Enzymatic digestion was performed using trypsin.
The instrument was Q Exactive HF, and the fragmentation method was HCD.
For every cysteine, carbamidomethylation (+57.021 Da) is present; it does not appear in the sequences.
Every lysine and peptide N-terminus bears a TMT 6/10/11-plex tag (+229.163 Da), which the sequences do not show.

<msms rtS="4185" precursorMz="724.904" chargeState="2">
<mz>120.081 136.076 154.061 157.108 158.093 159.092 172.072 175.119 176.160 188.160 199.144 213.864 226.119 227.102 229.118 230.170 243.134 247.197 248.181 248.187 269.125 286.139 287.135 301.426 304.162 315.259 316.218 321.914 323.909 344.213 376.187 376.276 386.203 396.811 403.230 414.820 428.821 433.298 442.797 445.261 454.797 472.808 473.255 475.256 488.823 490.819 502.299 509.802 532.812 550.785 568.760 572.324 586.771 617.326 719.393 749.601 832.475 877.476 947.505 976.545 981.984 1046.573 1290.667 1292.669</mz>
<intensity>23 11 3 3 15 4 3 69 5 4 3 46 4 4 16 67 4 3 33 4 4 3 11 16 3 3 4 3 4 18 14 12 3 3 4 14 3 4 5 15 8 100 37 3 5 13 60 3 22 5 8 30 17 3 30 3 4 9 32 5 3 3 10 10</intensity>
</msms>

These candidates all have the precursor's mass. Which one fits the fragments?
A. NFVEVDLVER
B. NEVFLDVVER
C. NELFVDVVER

B, namely NEVFLDVVER. Counting the matched b and y ions gives 6 for A, 14 for B and 11 for C.

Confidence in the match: 0.99
Assigned peaks: imm F (120.081) | y1-H2O+ (157.108) | y1-NH3+ (158.093) | y1+ (175.119) | int(VV) (199.144) | int(EV) (229.118) | whole tag (230.170) | y2-NH3+ (287.135) | y2+ (304.162) | a1+ (316.218) | b1+ (344.213) | int(EVF) (376.187) | y3-NH3+ (386.203) | y3+ (403.230) | a2+ (445.261) | b2+ (473.255) | int(VFLD) (475.256) | y4+ (502.299) | b3+ (572.324) | y5+ (617.326) | b4+ (719.393) | b5+ (832.475) | y7+ (877.476) | b6+ (947.505) | y8+ (976.545) | b7+ (1046.573)